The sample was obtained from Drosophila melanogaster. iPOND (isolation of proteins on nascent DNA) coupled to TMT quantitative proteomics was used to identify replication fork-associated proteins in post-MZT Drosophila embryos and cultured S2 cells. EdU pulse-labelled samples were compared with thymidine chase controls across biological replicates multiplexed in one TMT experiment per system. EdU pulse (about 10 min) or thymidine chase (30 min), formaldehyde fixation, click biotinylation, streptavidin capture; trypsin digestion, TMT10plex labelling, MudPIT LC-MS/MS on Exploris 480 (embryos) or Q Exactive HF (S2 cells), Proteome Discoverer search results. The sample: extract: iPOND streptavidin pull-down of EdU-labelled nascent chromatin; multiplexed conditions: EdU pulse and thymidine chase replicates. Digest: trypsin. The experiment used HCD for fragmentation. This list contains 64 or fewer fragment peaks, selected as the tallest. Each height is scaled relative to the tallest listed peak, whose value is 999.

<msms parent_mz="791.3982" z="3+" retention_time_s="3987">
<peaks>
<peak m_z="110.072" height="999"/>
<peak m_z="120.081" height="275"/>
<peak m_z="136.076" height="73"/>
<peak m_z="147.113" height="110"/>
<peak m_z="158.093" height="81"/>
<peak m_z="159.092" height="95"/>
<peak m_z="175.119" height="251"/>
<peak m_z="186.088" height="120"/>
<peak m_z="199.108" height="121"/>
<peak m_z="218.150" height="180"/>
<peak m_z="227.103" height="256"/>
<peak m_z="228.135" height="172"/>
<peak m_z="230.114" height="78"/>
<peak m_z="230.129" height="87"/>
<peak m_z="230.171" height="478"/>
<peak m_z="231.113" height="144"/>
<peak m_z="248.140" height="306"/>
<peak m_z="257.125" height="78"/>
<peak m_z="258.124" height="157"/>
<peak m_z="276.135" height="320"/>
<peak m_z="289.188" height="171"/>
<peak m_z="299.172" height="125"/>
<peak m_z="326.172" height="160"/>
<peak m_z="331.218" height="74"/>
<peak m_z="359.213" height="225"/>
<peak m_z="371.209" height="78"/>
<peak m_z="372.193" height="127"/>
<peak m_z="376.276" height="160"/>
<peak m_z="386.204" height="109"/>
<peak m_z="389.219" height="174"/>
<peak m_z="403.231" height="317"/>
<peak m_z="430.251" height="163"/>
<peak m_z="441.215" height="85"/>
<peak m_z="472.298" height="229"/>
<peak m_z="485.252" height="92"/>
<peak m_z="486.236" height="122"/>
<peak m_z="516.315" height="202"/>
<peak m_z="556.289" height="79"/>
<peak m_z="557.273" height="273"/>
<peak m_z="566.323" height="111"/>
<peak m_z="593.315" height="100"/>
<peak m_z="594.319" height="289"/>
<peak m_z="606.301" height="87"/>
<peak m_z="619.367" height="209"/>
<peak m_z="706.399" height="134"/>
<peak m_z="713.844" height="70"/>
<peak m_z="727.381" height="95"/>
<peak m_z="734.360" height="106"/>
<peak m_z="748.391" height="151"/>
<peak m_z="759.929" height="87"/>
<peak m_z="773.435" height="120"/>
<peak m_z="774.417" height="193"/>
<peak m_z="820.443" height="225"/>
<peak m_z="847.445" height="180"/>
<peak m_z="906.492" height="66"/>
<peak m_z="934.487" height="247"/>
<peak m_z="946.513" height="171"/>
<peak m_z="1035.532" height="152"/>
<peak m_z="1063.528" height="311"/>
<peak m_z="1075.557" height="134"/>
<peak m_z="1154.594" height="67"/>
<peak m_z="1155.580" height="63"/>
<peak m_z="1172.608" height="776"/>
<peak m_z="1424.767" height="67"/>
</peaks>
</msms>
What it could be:
1. [TMT6plex]-EIFSNNEHPEVIQSASWR [confident, 99%]
PTMs: a TMT 6/10/11-plex tag on the N-terminus
Formula: C102[13C]4H159N28[15N]O33
Theoretical neutral mass: 2371.1760 Da
Explained intensity: 54%
Bond coverage: 14 of 17
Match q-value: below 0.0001
Neutral mass: 2371.173 Da
Residues whose order the peaks leave open: S14-W17
What each peak is: 110.072 (imm. H); 120.081 (imm. F); 158.093 (y1-NH3); 159.092 (imm. W); 175.119 (y1); 199.108 (int PE-CO); 227.103 (int PE); 230.171 (tag ion); 326.172 (int PEV); 331.218 (a1); 359.213 (b1); 472.298 (b2); 606.301 (y5); 619.367 (b3); 706.399 (b4); 713.844 (b10^2+); 734.360 (y6); 820.443 (b5); 847.445 (y7); 906.492 (a6); 934.487 (b6); 946.513 (y8); 1035.532 (a7); 1063.528 (b7); 1075.557 (y9); 1154.594 (y10-H2O); 1155.580 (y10-NH3); 1172.608 (y10)